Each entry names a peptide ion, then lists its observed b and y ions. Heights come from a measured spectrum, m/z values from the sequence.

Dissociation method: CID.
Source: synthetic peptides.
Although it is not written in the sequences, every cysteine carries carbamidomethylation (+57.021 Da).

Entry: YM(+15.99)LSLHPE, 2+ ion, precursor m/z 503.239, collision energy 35
{"mz": 245.113, "i": 230} (y2)
{"mz": 311.106, "i": 420} (b2)
{"mz": 381.186, "i": 10} (b6^2+)
{"mz": 382.172, "i": 70} (y3)
{"mz": 421.707, "i": 80} (y7^2+)
{"mz": 424.190, "i": 150} (b3)
{"mz": 429.713, "i": 10} (b7^2+)
{"mz": 495.256, "i": 180} (y4)
{"mz": 582.288, "i": 310} (y5)
{"mz": 624.306, "i": 20} (b5)
{"mz": 695.372, "i": 1000} (y6)
{"mz": 761.365, "i": 190} (b6)
{"mz": 842.408, "i": 50} (y7)

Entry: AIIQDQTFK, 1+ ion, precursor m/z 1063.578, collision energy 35
{"mz": 395.229, "i": 150} (y3)
{"mz": 426.271, "i": 120} (b4)
{"mz": 523.287, "i": 630} (y4)
{"mz": 541.298, "i": 190} (b5)
{"mz": 638.314, "i": 620} (y5)
{"mz": 669.357, "i": 120} (b6)
{"mz": 766.373, "i": 470} (y6)
{"mz": 770.404, "i": 310} (b7)
{"mz": 879.457, "i": 1000} (y7)
{"mz": 917.473, "i": 180} (b8)
{"mz": 992.541, "i": 50} (y8)

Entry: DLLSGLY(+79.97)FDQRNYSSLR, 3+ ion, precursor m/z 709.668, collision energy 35
{"mz": 229.118, "i": 60} (b2)
{"mz": 342.202, "i": 70} (b3)
{"mz": 375.235, "i": 10} (y3)
{"mz": 429.234, "i": 70} (b4)
{"mz": 448.241, "i": 20} (y7^2+)
{"mz": 462.267, "i": 40} (y4)
{"mz": 486.256, "i": 20} (b5)
{"mz": 512.270, "i": 100} (y8^2+)
{"mz": 569.784, "i": 20} (y9^2+)
{"mz": 599.340, "i": 50} (b6)
{"mz": 625.330, "i": 30} (y5)
{"mz": 643.318, "i": 80} (y10^2+)
{"mz": 694.816, "i": 280} (b11^2+)
{"mz": 739.373, "i": 30} (y6)
{"mz": 751.837, "i": 20} (b12^2+)
{"mz": 764.833, "i": 220} (y11^2+)
{"mz": 821.375, "i": 80} (y12^2+)
{"mz": 833.369, "i": 60} (b13^2+)
{"mz": 842.370, "i": 30} (b7)
{"mz": 849.885, "i": 460} (y13^2+)
{"mz": 876.885, "i": 30} (b14^2+)
{"mz": 893.401, "i": 1000} (y14^2+)
{"mz": 895.474, "i": 20} (y7)
{"mz": 920.401, "i": 20} (b15^2+)
{"mz": 949.943, "i": 380} (y15^2+)
{"mz": 976.943, "i": 30} (b16^2+)
{"mz": 989.438, "i": 20} (b8)
{"mz": 1006.485, "i": 10} (y16^2+)
{"mz": 1023.533, "i": 10} (y8)
{"mz": 1104.465, "i": 20} (b9)